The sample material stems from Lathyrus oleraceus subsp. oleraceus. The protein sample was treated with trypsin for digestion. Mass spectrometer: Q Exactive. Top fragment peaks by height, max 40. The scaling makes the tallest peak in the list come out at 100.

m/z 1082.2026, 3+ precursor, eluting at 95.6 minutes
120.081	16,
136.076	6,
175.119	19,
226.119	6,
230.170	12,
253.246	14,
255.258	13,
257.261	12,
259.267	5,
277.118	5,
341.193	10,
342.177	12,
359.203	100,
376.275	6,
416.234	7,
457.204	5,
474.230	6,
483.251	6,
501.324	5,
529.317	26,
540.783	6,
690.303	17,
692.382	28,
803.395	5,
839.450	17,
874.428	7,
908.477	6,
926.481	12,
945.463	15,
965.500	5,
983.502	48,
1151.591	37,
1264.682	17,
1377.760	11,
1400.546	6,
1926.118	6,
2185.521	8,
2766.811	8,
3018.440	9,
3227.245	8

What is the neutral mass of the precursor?
3243.586 Da, i.e. (m/z − 1.00728) × 3.

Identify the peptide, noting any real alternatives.
(tmt)-EGLYFSGPALIFEGEEAM(ox)IAAISEDPSR
How sure: 99%

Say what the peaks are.
120.081 F immonium, 136.076 Y immonium, 175.119 y1, 226.119 GPA internal, 230.170 cleaved tag, 277.118 FE internal, 341.193 y3-H2O, 342.177 y3-NH3, 359.203 y3, 416.234 b2, 457.204 y4-NH3, 474.230 y4, 501.324 a3, 529.317 b3, 690.303 y6, 692.382 b4, 803.395 y7, 839.450 b5, 874.428 y8, 908.477 b6-H2O, 926.481 b6, 945.463 y9, 965.500 b7-H2O, 983.502 b7, 1151.591 b9, 1264.682 b10, 1377.760 b11

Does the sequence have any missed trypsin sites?
No missed sites.

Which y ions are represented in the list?
y1, y3, y4, y6, y7, y8 and y9.

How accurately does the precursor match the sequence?
Theory gives m/z 1082.2022; the error is then +0.3 ppm.

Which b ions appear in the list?
b2, b3, b4, b5, b6, b7, b9, b10 and b11.